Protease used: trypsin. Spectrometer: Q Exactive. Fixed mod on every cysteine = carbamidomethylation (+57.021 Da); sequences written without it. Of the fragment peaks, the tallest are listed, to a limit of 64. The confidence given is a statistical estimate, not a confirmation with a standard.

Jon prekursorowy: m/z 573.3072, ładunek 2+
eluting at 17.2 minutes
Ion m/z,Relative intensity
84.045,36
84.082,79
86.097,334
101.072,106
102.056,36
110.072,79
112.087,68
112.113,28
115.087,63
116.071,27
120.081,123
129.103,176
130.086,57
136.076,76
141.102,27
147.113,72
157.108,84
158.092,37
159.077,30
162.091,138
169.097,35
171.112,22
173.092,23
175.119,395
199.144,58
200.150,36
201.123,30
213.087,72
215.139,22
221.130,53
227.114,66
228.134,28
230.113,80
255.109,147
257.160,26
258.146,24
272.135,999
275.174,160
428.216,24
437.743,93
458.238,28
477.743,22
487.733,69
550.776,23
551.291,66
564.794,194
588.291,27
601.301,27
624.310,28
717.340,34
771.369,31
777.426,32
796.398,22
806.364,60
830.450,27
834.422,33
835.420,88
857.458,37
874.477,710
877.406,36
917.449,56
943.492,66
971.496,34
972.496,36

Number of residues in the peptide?
The peptide has 10 residues.

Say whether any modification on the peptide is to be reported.
No, none.

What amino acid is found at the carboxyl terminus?
Arginine, i.e. R.

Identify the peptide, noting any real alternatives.
RDPPTGFTVR
Estimated probability: 99%

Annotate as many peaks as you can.
imm(R-NH3) = 112.087; imm(F) = 120.081; y1-H2O = 157.108; y1-NH3 = 158.092; int TG = 159.077; y1 = 175.119; int TV = 201.123; int DP = 213.087; b2-NH3 = 255.109; y2-NH3 = 257.160; b2 = 272.135; y8^2+ = 437.743; b9-NH3^2+ = 477.743; precursor-NH3^2+ = 564.794; int PPTGFT = 601.301; b6 = 624.310; y7 = 777.426; y8-NH3 = 857.458; y8 = 874.477; b9 = 971.496; b9 M+1 = 972.496

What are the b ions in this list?
b2, b6 and b9.

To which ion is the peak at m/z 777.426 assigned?
m/z 777.426: y7, the last 7 residues (PTGFTVR), charge 1+.